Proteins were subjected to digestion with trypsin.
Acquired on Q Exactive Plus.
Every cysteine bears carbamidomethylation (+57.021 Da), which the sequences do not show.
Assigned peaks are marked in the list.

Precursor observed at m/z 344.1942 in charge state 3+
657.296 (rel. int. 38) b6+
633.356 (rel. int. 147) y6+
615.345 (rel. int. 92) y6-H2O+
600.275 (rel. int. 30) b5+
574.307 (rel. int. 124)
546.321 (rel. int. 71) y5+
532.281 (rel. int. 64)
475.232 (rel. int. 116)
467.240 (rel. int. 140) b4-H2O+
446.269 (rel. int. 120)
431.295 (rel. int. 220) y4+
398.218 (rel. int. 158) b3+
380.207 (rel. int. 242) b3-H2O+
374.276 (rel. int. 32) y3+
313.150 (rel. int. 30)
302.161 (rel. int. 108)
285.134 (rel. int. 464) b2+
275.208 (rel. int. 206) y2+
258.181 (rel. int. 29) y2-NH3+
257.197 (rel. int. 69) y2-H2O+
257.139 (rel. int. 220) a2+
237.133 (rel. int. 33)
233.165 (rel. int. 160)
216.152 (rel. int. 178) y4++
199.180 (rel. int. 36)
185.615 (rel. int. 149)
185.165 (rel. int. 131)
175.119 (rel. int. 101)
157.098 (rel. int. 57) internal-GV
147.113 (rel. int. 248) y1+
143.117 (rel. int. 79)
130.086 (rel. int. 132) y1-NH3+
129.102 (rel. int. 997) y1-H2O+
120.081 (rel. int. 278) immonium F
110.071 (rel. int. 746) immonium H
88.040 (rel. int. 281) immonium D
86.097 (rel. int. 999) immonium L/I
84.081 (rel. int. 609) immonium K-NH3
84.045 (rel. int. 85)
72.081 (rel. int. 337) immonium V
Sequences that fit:
- HFISDGVKK, 0.99
Modifications: none
Monoisotopic mass: 1029.5607 Da
Precursor mass error: +0.0 ppm
Bond coverage: 7 of 8
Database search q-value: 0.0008
From protein: Complement C3 (C3, Q2UVX4)
Protein positions: 918-926
Precursor neutral mass: 1029.561 Da
Termini: one end was not made by the enzyme
Order not fixed by the main ion series: H1-F2